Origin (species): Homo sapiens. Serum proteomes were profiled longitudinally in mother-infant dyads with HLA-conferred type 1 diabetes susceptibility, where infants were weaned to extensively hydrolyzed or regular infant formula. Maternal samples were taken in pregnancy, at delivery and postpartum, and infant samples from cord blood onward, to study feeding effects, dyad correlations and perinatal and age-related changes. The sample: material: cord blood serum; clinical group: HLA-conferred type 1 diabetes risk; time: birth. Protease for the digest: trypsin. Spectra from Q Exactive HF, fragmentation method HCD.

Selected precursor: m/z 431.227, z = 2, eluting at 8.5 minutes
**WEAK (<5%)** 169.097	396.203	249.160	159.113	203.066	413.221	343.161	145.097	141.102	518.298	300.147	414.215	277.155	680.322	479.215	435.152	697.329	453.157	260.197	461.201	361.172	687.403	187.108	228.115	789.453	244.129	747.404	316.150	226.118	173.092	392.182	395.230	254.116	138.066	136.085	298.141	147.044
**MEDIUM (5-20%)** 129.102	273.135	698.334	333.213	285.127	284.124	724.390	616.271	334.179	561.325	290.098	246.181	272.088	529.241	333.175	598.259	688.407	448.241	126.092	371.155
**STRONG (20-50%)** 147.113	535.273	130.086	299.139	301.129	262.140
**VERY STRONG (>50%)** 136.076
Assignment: YHLDSVK
Confidence: very low, 35%
Next best: YHDLSVK, very low, 35%
Neutral mass: 860.439 Da
Identified fragments (first sequence): {"y(1)-H2O": 129.102, "y(1)-NH3": 130.086, "Imm-Y": 136.076, "y(1)": 147.113, "internal SV-CO": 159.113, "internal SV-H2O": 169.097, "internal SV": 187.108, "internal DS": 203.066, "y(2)": 246.181, "a(2)": 273.135, "internal LDS-H2O": 298.141, "b(2)": 301.129, "internal LDS": 316.150, "y(3)": 333.213, "b(3)-H2O": 396.203, "b(3)": 414.215, "y(4)": 448.241, "b(4)": 529.241, "y(5)": 561.325, "b(5)-H2O": 598.259, "b(5)": 616.271, "b(6)-H2O": 697.329}